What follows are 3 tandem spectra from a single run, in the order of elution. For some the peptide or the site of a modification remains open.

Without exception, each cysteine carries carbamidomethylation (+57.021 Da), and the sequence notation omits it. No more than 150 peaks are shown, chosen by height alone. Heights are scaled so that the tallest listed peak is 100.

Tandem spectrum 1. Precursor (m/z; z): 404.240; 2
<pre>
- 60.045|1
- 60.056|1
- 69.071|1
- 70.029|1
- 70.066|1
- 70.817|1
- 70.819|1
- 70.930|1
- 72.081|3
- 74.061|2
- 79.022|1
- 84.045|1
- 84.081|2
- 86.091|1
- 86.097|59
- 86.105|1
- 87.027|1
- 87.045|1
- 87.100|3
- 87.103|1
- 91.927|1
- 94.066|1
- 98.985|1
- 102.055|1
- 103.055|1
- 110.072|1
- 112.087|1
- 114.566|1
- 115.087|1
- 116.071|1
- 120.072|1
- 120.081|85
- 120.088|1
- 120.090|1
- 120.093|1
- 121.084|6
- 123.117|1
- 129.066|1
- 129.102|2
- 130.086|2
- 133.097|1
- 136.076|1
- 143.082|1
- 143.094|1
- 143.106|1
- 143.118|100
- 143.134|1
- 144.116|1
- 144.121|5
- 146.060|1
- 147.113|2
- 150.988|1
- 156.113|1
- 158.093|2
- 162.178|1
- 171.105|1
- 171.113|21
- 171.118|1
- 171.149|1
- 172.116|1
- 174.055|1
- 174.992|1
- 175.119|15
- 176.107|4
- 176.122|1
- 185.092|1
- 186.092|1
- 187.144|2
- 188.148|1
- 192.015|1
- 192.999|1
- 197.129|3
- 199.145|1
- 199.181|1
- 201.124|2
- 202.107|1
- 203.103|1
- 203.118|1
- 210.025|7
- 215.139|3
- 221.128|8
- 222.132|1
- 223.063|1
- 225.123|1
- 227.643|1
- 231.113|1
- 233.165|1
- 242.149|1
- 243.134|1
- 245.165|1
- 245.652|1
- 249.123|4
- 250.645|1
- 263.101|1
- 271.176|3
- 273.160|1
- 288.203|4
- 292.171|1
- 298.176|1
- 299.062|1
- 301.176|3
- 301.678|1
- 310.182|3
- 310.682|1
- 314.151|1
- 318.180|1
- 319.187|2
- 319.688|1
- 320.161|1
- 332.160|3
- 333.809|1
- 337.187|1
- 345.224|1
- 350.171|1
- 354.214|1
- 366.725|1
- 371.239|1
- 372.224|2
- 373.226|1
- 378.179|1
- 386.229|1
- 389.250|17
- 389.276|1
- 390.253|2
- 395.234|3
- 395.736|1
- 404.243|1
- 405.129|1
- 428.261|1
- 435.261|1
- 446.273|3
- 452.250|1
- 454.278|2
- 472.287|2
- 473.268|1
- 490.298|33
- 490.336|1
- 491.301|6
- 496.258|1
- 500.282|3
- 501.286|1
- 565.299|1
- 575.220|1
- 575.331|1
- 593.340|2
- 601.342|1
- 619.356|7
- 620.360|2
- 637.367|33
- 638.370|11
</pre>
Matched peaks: 143.12 (a2), 120.08 (imm F), 86.10 (imm L/I), 490.30 (y4), 637.37 (y5), 171.11 (b2), 389.25 (y3), 175.12 (y1), 638.37 (y5+i), 221.13 (int. FT-CO), 619.36 (y5-H2O), 491.30 (y4+i), 144.12 (a2+i), 249.12 (int. FT), 288.20 (y2), 310.18 (y5-H2O(2+)), 197.13 (int. TI-H2O), 215.14 (int. TI), 271.18 (y2-NH3), 332.16 (int. FTT-H2O), 395.23 (p-H2O(2+)), 319.19 (y5(2+)), 620.36 (y5-H2O+i), 390.25 (y3+i), 187.14 (int. TI-CO), 158.09 (y1-NH3), 372.22 (y3-NH3), 74.06 (imm T), 472.29 (y4-H2O), 231.11 (int. FT-H2O), 395.74 (p-H2O(2+)+i), 172.12 (b2+i), 185.09 (int. TT-H2O), 112.09 (imm R-NH3), 222.13 (int. FT-CO+i), 473.27 (y4-NH3), 366.73 (y6-H2O(2+)), 373.23 (y3-NH3+i), 371.24 (y3-H2O), 350.17 (int. FTT), 203.10 (int. TT), 319.69 (y5(2+)+i), 310.68 (y5-H2O(2+)+i), 245.65 (y4(2+)), 188.15 (int. TI-CO+i), 176.12 (y1+i), 318.18 (b3), 404.24 (p(2+))
Sequences that fit:
1. GLFTTIR (probable)
Chemical formula: C37H62N10O10
Bond coverage: 5 of 6
Order taken from the database: G1-L2

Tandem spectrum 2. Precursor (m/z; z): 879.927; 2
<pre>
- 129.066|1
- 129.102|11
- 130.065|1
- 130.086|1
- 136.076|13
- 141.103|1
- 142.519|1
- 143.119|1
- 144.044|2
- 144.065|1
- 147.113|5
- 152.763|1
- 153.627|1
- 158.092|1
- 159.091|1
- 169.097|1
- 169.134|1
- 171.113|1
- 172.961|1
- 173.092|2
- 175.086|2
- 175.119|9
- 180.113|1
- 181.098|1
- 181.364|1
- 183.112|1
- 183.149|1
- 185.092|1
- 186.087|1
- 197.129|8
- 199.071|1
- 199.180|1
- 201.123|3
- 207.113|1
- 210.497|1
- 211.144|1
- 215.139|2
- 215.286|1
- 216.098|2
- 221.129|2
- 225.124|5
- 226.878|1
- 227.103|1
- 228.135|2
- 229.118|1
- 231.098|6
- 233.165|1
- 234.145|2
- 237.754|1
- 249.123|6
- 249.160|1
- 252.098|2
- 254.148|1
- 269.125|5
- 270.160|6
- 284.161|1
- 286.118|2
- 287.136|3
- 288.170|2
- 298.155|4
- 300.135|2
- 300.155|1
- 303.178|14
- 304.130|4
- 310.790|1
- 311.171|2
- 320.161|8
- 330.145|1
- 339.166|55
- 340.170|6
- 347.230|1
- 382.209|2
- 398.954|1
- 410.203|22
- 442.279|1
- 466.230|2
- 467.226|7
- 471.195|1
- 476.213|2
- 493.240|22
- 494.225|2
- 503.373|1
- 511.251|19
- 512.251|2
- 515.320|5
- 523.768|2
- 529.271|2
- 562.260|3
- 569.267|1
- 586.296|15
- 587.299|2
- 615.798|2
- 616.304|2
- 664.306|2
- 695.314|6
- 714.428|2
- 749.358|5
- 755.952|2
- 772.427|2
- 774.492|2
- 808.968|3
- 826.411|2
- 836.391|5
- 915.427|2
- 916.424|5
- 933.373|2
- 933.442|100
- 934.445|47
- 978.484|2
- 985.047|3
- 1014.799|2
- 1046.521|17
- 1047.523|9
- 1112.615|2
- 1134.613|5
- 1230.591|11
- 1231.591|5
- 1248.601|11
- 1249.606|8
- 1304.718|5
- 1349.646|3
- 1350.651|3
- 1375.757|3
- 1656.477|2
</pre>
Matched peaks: nothing assigned
Sequences that fit: no confident match

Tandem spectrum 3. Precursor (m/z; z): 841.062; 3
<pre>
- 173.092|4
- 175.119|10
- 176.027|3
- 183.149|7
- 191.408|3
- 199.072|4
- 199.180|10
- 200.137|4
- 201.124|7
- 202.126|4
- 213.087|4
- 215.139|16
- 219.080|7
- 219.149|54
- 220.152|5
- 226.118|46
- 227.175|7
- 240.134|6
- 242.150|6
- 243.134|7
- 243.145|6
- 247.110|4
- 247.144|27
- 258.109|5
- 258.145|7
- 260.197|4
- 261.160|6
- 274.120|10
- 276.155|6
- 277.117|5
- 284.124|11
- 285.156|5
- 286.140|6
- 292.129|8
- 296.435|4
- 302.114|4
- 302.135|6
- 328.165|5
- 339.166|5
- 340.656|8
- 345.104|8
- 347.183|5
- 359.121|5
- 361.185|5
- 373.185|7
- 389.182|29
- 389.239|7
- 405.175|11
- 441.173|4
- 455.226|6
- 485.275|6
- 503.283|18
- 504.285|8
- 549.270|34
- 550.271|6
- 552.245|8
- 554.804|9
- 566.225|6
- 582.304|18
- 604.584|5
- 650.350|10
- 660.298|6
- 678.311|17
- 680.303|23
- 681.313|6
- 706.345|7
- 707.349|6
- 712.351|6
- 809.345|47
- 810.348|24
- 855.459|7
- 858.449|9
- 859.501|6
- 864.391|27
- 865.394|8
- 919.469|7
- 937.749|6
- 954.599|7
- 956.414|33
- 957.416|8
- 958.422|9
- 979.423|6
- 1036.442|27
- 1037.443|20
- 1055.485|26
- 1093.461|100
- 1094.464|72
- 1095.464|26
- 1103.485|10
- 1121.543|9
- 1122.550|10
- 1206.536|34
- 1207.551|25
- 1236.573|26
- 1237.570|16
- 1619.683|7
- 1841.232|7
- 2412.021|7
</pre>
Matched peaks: 1093.46 (y9), 1094.46 (y9+i), 219.15 (a2), 809.35 (int. PQYYQE), 1206.54 (y10), 549.27 (y4), 389.18 (int. PQY), 864.39 (y6), 247.14 (b2), 1036.44 (y8), 1055.49 (b8), 1095.46 (y9+2i), 810.35 (int. PQYYQE+i), 680.30 (int. PQYYQ), 1037.44 (y8+i), 503.28 (int. EFLL), 678.31 (y5), 405.18 (int. QEF), 865.39 (y6+i), 552.25 (int. PQYY), 504.29 (int. EFLL+i), 258.15 (y2-H2O), 389.24 (y3), 455.23 (b4-NH3), 660.30 (y5-H2O), 979.42 (y7), 550.27 (y4+i), 276.16 (y2), 220.15 (a2+i)
Sequences that fit:
1. FVPQYYQEFLLGGDWECLEK (confident)
Chemical formula: C119H165N25O34S
Bond coverage: 11 of 19
Order taken from the database: F1-V2, P3-E8, F9-L10, E19-K20

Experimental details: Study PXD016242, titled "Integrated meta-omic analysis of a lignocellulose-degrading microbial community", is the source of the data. Experimental condition: organism: SEM1b microbial consortium (Ruminiclostridium thermocellum, Coprothermobacter proteolyticus, Methanothermobacter thermautotrophicus and others); material: cells from culture; medium: spruce cellulose medium; time: 13 h. Protein digestion was performed with trypsin. Instrument and fragmentation method: Q Exactive, HCD.